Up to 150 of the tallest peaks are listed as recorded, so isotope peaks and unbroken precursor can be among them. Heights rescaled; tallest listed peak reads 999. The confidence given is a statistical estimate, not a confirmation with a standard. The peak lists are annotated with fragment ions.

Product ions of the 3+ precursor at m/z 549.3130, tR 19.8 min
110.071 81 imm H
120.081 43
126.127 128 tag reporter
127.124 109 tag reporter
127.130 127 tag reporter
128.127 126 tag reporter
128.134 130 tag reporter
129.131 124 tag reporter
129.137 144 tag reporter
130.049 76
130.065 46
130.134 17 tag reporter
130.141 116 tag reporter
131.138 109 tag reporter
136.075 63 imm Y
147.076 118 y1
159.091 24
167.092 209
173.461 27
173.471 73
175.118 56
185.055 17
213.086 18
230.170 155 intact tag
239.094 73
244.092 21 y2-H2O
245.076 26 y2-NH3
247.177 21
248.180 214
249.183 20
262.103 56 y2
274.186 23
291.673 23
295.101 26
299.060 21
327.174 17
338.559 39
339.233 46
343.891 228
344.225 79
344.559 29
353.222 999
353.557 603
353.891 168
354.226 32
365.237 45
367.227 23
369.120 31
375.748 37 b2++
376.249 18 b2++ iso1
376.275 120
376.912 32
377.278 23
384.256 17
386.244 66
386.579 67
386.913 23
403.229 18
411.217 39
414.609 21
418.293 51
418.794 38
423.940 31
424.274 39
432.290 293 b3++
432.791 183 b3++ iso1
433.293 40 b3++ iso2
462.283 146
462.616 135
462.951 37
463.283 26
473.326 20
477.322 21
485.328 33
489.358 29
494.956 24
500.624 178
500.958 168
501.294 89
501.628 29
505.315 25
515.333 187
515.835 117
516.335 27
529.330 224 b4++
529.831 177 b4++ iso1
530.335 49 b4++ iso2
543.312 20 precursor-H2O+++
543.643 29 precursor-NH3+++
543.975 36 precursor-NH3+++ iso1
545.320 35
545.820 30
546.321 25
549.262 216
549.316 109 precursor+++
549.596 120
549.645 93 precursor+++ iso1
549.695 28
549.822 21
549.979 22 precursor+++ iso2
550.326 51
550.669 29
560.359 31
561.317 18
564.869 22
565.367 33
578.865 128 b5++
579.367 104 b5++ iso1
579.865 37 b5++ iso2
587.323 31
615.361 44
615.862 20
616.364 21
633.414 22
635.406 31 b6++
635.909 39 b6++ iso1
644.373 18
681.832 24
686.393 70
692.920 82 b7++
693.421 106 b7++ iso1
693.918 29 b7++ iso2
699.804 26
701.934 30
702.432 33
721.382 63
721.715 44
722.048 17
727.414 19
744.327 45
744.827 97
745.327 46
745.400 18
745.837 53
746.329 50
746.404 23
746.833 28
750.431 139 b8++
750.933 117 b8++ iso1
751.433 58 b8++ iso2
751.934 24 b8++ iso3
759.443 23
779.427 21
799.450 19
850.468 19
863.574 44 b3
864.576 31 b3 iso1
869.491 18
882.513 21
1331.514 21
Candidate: (tmt)-K(tmt)YLH(cam)VLDDQ (90%)
Mods: a TMT 6/10/11-plex tag on the N-terminus, a TMT 6/10/11-plex tag on K1 and carbamidomethylation on H4 | Elemental formula: C69[13C]8H122N16[15N]2O21 | Calculated mass: 1644.9241 Da | Precursor error: -4.2 ppm | Matched intensity: 36% | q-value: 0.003 | Source protein: NADH dehydrogenase (Ubiquinone)-like protein (CTHT_0048740, G0SB35) | Species: Chaetomium thermophilum

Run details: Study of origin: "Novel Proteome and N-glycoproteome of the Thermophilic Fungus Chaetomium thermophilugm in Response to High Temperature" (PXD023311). Biological source: Thermochaetoides thermophila. Sample details: strain: CGMCC 3.17990; material: mycelium; medium: CCM medium; time: 3 days growth; temperature: 30, 50 and 55 °C mixed in one TMT set; fraction: 2. Proteolysis was carried out with trypsin. Fragmentation: HCD; instrument: Q Exactive Plus.